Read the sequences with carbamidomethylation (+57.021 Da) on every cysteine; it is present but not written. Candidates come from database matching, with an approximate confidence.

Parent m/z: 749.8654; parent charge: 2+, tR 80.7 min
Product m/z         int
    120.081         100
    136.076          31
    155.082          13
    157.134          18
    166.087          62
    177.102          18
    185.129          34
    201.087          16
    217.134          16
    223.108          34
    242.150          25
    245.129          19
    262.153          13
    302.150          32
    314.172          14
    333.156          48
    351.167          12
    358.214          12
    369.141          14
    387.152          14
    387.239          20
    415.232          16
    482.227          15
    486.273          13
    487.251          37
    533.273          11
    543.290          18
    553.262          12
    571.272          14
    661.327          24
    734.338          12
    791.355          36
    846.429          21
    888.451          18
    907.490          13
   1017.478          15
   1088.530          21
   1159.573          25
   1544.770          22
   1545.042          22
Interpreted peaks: y1 166.09; y2 223.11; y3 351.17; b2 185.13; b3 314.17; b6 571.27; b7 734.34; b8 791.36; y3-H2O 333.16; b5-H2O 482.23; b6-H2O 553.26; b10-H2O 1017.48; a2 157.13; internal GP 155.08; internal AE 201.09; internal PF-CO 217.13; internal LQ 242.15; internal PF 245.13; internal GPF 302.15; internal PFL 358.21; internal AEAD 387.15; internal GPFL 415.23; internal PFLQ 486.27; internal PFLQG 543.29; immonium F 120.08; immonium Y 136.08
Putative IDs:
- LAEADAYGPFLQGF (confidence 99%)
PTMs: none
Chemical formula: C71H99N15O21
Monoisotopic mass: 1497.7140 Da
Mass error: +1.5 ppm
Cleavages seen: 8 of 13
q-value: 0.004
Order not shown by the fragments: L1-A2, A4-A6, P9-L11

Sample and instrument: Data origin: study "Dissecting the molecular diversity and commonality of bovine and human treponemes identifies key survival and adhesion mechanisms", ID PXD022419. Sample details: organism: Treponema phagedenis; material: cell pellet. The protease here was trypsin. Acquired on Q Exactive.